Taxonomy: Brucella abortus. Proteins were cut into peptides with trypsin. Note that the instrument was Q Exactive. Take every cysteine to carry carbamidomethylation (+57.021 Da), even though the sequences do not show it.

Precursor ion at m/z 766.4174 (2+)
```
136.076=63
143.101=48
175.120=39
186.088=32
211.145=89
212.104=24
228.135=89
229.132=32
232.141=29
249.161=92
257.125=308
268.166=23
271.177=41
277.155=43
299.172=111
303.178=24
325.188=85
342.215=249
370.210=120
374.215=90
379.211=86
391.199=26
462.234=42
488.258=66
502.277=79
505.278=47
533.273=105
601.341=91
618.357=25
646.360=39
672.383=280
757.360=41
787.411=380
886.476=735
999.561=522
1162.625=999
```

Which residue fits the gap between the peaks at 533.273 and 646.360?
With a residue mass of 113.084, leucine or isoleucine (L/I) matches the gap of 113.087.

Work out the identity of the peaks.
[(136.08, "imm Y"), (175.12, "y1"), (186.09, "int(AGG)"), (228.14, "int(VQ)"), (229.13, "a4"), (232.14, "y2"), (249.16, "int(IY-28)"), (257.13, "b4"), (277.16, "int(IY)"), (299.17, "int(AVQ)"), (303.18, "y3"), (342.22, "a5"), (370.21, "b5"), (374.22, "y4"), (391.20, "int(GGIY)"), (502.28, "y5"), (505.28, "a6"), (533.27, "b6"), (601.34, "y6"), (646.36, "b7"), (672.38, "y7"), (787.41, "y8"), (886.48, "y9"), (999.56, "y10"), (1162.63, "y11")]

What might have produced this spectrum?
AAGGIYIVDAVQAAGR
Posterior probability: 99%
Runners-up: nothing close

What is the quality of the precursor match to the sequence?
With a calculated m/z of 766.4150, the error comes to +3.1 ppm.

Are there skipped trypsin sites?
None were missed.

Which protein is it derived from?
Cysteine desulfurase (BruAb1_0939, Q57DI1), residues 175 to 190.

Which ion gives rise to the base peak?
The annotation at m/z 1162.625 is y11, which stands for the last 11 residues (YIVDAVQAAGR), charge 1+.